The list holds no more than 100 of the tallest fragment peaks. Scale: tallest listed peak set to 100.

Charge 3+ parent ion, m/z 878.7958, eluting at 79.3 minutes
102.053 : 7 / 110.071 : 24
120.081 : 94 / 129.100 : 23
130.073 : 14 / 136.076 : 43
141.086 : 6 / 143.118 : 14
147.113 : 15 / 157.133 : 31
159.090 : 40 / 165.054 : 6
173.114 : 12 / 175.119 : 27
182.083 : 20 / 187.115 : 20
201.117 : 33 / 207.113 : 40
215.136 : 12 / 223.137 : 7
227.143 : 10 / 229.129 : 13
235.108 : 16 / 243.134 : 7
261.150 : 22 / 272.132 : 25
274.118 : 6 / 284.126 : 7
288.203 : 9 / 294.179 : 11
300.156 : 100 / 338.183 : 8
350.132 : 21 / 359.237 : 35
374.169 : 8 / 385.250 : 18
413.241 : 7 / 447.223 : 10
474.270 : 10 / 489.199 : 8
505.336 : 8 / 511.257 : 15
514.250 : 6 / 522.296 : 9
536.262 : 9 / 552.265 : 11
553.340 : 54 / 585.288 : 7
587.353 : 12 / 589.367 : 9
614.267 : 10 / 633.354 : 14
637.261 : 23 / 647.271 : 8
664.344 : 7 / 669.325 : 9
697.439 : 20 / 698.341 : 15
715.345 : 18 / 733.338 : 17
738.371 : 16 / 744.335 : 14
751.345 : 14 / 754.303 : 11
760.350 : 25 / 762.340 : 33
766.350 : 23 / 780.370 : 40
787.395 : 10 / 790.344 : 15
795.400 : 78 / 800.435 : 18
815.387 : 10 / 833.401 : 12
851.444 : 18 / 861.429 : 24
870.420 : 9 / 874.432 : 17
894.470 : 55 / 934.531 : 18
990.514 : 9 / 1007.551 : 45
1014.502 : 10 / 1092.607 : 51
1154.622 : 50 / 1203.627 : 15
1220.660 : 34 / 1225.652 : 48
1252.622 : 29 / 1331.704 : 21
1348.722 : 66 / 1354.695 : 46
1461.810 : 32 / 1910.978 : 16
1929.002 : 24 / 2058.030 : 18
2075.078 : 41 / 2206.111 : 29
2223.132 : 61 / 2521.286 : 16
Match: IADIFFSQNHIQQGTSFLLDALR, 99%
Modified residues: none | Matched intensity: 33% | Stretches of unproven order: A2-D3, F6-H10, G14-T15, S16-L18
What each peak is: 175.119: y1, 288.203: y2, 359.237: y3, 474.270: y4, 587.353: y5, 294.179: y5²⁺, 934.531: y8, 1092.607: y10, 1220.660: y11, 1348.722: y12, 1461.810: y13, 2075.078: y18, 2521.286: y22, 300.156: b3, 413.241: b4, 1203.627: y11-NH3, 1331.704: y12-NH3, 1910.978: y17-NH3, 2058.030: y18-NH3, 1252.622: y22-NH3²⁺, 157.133: a2, 374.169: internal-QGTS, 447.223: internal-ADIF, 110.071: H immonium, 120.081: F immonium
Probably co-isolated: TSTIEAFLVGSEALYR [z=2] - 338.183: y2, 795.400: y7, 894.470: y8, 1007.551: y9, 1154.622: y10, 1225.652: y11, 1354.695: y12

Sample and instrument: The proteins were cleaved with trypsin.